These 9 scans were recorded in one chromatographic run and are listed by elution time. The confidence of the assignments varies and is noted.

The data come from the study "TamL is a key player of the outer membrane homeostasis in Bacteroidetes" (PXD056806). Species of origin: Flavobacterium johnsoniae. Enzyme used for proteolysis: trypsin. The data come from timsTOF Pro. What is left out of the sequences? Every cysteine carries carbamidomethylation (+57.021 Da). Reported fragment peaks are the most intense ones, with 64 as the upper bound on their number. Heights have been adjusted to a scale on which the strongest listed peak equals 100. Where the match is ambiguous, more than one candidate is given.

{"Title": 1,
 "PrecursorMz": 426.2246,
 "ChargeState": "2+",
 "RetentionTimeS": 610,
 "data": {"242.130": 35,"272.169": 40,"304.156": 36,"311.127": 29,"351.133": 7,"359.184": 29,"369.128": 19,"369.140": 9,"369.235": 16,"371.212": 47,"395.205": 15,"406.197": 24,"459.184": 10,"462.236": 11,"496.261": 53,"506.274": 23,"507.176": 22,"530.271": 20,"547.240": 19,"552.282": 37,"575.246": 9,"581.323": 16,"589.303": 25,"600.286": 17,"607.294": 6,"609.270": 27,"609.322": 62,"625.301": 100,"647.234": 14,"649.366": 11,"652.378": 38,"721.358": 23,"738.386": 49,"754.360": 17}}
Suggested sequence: unassigned

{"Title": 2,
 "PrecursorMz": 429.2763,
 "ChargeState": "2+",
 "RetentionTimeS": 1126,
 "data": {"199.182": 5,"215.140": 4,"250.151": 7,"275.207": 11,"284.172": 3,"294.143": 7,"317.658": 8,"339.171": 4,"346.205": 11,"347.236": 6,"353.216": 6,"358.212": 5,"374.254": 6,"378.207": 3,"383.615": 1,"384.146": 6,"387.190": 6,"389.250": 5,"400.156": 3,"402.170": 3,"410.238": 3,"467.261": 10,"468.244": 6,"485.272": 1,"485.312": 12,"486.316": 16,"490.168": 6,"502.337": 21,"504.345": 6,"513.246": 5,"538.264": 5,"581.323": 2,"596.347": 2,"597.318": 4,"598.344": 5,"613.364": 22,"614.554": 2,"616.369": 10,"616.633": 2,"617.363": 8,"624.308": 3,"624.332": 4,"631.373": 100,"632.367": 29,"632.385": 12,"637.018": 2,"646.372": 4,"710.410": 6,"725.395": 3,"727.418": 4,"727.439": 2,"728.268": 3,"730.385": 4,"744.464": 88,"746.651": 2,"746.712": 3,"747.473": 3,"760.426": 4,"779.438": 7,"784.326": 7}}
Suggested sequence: LLELNKK
Probability correct: 0.85
Identified fragments:
* 275.207 = y2
* 389.250 = y3
* 502.337 = y4
* 631.373 = y5
* 744.464 = y6
* 485.312 = y4-NH3
* 613.364 = y5-H2O
* 727.439 = y6-NH3
* 199.182 = a2
* 485.272 = internal ELNK

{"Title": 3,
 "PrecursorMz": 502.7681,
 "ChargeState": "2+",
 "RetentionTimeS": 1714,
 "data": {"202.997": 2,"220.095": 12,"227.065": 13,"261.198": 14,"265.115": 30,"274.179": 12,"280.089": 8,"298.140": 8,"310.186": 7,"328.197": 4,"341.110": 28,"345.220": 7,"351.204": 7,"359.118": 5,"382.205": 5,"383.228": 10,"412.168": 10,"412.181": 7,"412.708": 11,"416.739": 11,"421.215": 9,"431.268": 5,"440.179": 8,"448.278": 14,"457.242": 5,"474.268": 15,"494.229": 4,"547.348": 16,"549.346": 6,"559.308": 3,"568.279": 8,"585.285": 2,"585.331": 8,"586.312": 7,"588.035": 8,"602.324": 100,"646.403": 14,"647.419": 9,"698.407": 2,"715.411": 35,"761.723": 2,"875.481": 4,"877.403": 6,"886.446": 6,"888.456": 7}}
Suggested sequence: none found

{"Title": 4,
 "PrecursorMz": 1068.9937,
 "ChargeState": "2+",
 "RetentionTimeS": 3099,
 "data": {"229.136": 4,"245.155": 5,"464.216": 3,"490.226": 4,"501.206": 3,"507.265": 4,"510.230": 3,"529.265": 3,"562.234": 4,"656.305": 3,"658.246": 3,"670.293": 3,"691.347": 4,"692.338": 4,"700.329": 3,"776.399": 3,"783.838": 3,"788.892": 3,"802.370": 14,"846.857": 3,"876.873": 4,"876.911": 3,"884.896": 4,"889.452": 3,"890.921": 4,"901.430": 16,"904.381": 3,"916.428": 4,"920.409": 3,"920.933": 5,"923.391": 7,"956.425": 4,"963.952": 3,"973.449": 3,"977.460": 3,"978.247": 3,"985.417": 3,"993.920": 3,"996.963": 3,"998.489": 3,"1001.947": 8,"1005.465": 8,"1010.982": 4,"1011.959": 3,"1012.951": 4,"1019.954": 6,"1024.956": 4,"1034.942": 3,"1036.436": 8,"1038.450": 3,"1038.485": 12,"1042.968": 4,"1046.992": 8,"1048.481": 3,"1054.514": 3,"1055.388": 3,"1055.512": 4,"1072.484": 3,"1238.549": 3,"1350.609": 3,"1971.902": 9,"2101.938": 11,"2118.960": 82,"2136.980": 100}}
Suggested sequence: no confident match

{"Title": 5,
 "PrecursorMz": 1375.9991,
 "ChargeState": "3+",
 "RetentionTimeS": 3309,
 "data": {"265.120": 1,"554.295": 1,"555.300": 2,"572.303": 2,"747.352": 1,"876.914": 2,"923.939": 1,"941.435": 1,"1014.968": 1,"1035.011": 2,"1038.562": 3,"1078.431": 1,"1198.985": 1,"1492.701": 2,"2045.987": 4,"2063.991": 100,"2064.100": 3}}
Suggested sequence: not identified

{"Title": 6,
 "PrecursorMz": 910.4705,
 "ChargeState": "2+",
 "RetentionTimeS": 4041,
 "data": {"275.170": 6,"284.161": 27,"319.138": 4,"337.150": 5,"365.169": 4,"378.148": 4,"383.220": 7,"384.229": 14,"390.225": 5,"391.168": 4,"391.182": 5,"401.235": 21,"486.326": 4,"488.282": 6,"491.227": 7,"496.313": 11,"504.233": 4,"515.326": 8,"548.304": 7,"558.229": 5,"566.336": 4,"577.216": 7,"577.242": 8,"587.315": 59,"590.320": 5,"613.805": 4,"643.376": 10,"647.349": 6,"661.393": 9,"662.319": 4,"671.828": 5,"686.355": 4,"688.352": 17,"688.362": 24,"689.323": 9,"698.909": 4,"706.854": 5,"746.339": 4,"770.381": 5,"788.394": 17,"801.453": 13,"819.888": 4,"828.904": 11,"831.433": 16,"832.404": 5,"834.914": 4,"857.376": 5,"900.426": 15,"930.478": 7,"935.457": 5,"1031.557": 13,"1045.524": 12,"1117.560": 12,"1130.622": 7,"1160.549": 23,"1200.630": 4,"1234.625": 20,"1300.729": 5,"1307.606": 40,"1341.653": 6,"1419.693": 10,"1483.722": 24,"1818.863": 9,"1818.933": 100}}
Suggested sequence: none found
Several fragments fit a peptide of similar m/z: ISTVIFDDELTPSQQK (2+, m/z 910.97): y2 275.170, y5 587.315, b6 661.393, y6 688.362, y10 1160.549, b11 1234.625, y11 1307.606

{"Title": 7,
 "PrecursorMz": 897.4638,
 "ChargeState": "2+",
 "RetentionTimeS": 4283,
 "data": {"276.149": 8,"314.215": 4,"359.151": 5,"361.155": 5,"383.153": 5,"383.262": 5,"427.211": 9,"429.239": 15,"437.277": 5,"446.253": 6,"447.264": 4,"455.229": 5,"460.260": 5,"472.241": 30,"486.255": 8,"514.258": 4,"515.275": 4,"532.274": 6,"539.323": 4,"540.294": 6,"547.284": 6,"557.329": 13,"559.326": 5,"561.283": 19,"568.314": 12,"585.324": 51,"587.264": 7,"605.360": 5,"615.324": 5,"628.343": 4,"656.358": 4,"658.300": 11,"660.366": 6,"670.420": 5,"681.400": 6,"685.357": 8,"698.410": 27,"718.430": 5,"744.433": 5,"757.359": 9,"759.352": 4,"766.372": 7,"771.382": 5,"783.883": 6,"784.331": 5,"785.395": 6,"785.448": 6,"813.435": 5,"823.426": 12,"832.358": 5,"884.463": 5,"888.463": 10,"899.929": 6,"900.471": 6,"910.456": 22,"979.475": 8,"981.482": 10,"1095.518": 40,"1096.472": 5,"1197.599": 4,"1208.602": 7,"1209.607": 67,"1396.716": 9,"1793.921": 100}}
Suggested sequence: IALNSSLNYTNNQVSR
Probability correct: 0.60
Competing matches: LLSDGVIDASYVNGLEK picked at isotope +1 - 0.15
Identified fragments under the best match:
* 981.482 = y8
* 1095.518 = y9
* 1208.602 = y10
* 813.435 = b8
* 568.314 = b6-H2O
* 681.400 = b7-H2O
* 785.448 = a8
* 888.463 = parent-H2O++
* 1793.921 = parent

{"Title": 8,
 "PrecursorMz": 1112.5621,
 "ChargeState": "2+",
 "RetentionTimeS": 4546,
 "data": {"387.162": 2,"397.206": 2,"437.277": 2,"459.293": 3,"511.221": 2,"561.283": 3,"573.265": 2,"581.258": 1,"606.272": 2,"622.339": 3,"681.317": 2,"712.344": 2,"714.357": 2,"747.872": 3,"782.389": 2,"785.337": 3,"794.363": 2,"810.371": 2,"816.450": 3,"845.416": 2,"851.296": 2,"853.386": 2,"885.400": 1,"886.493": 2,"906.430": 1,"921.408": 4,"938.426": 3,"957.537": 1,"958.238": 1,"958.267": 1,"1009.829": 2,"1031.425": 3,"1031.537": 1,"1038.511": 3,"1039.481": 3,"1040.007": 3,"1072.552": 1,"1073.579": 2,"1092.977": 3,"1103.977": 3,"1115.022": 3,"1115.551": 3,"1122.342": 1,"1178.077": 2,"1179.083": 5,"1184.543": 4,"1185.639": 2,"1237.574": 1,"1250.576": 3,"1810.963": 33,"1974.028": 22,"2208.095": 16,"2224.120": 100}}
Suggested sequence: none found
Several fragments fit a peptide of similar m/z: YSYPGIEQTLNAANLEAAVAK (2+, m/z 1112.06): y5 459.293, b4 511.221, b7 810.371, y9 886.493, b8 938.426, y10 957.537

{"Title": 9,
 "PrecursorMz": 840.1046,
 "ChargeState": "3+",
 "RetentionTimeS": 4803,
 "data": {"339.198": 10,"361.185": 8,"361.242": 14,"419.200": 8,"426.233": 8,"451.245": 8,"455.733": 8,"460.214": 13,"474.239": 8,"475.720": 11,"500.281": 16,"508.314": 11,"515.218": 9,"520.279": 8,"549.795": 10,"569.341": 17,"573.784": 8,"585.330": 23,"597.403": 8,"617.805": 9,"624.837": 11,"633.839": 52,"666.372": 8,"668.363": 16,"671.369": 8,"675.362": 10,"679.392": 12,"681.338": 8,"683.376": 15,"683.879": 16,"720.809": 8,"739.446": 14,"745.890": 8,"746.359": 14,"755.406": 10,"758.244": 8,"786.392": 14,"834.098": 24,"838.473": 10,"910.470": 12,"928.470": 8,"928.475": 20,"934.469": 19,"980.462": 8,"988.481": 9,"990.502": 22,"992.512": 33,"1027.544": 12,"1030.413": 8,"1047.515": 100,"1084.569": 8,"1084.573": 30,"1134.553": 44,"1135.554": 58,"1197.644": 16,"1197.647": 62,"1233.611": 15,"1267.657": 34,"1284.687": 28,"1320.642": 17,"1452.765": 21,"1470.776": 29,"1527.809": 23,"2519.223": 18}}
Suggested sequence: no confident match
Several fragments fit a peptide of similar m/z: ESELKVNQVGLSVSGGFDYFITK (3+, m/z 839.76): y3 361.242, y4 508.314, b8 928.475, b9 1027.544, y9 1047.515, b10 1084.569, y10 1134.553, b11 1197.647, y11 1233.611, b12 1284.687, y12 1320.642, b14 1470.776, b15 1527.809